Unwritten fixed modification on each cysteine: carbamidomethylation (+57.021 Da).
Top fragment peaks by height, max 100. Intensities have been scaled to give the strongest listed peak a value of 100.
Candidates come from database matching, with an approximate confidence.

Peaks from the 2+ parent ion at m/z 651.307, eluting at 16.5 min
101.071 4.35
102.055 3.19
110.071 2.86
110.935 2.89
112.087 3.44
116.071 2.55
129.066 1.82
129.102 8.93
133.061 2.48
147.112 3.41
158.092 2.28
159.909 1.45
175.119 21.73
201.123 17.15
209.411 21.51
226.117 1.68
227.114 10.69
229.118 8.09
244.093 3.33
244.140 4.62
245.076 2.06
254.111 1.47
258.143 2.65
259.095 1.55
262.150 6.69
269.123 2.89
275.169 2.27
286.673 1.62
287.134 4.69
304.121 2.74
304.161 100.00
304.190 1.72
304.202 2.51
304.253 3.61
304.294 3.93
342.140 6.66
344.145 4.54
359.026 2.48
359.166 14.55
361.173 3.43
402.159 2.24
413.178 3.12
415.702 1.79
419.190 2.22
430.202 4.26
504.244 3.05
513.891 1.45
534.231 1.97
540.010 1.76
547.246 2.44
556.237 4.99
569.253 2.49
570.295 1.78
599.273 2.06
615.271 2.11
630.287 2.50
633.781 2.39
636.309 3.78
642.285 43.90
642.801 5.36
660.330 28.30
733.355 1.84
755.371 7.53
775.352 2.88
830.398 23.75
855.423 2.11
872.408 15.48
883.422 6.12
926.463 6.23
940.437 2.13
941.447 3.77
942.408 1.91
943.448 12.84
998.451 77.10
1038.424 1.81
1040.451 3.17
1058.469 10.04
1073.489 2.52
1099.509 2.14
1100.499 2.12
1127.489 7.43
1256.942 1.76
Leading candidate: SRDAPDIQDER (99%)
PTMs: none
Molecular formula: C51H84N18O22
Intensity explained: 72%
Cleavages seen: 9 of 10
Organism: Toxoplasma gondii
Observed mass: 1300.599 Da
Order not fixed by the main ion series: S1-R2
Assignments: 304.16 y2, 998.45 b9, 642.29 b6, 660.33 y5, 175.12 y1, 201.12 internal-DI-CO, 872.41 y7, 359.17 b3, 943.45 y8, 227.11 b2-NH3, 1058.47 y9, 229.12 internal-DI, 755.37 b7, 1127.49 b10, 342.14 b3-NH3, 883.42 b8, 642.80 parent-NH3++, 287.13 y2-NH3, 244.14 b2, 101.07 immonium Q, 430.20 b4, 112.09 immonium R-NH3, 244.09 internal-QD, 102.06 immonium E, 1040.45 y9-H2O, 413.18 b4-NH3, 775.35 y6, 569.25 internal-PDIQD, 547.25 y4, 158.09 y1-NH3, 402.16 y3-NH3, 419.19 y3, 245.08 internal-DE, 599.27 y10-NH3++

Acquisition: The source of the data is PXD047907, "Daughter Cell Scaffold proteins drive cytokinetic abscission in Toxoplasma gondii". The material is from Toxoplasma gondii GT1. Sample details: material: tachyzoites. Enzyme used for proteolysis: trypsin. Measured on Q Exactive.